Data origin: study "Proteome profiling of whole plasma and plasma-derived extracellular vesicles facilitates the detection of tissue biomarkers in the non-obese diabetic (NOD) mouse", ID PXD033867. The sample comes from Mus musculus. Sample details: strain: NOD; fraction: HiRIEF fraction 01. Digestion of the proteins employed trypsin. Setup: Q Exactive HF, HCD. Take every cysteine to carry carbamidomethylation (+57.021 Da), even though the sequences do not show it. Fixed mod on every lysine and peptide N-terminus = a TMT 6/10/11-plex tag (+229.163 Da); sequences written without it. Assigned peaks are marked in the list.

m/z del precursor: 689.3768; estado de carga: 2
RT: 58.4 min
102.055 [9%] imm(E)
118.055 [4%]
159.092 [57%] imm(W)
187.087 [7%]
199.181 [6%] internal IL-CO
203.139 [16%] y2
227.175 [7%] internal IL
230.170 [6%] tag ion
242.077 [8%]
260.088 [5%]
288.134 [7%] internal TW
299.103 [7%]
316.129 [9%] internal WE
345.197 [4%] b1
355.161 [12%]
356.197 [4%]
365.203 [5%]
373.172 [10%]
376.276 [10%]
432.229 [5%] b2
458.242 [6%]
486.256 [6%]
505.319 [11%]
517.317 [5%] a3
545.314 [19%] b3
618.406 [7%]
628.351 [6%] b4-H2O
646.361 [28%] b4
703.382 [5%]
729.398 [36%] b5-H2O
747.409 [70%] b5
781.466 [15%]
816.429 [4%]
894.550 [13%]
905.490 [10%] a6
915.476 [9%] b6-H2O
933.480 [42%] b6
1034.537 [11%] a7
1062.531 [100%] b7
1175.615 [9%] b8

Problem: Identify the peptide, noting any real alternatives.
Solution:
#1 DSITTWEILA | confident, 99%

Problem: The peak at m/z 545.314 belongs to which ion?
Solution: The peak at m/z 545.314 is b3: the first 3 residues (DSI), charge 1+.